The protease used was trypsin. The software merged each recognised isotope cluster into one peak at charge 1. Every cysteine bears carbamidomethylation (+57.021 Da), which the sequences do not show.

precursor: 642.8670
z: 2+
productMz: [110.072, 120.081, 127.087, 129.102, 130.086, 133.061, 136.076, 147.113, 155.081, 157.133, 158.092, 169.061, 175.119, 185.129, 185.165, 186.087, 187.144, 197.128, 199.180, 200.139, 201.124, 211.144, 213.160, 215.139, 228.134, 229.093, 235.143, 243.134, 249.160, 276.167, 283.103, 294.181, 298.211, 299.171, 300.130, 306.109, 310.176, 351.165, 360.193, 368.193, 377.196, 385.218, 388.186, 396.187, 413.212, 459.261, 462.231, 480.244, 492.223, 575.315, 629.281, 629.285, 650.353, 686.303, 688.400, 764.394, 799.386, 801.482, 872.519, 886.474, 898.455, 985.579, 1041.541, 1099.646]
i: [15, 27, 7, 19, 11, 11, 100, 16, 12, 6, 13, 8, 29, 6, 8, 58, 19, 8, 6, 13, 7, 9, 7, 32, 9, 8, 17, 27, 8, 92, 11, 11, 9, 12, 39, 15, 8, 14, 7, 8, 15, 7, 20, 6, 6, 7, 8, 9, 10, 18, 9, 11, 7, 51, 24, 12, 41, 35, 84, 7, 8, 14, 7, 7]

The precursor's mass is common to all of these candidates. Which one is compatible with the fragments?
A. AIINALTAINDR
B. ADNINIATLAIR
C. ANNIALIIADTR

C. The b and y ions that match come to 3 for A, 1 for B and 11 for C.

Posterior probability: 99%
Assigned peaks: y2 = 276.167 | y8 = 872.519 | b2 = 186.087 | b3 = 300.130 | y7 = 801.482 | y1 = 175.119 | y6 = 688.400 | y5 = 575.315 | a2 = 158.092 | NIA internal = 299.171 | b3-NH3 = 283.103 | IAL internal = 298.211 | y4 = 462.231 | b2-NH3 = 169.061 | y10 = 1099.646 | a4 = 385.218 | b4 = 413.212 | b4-NH3 = 396.187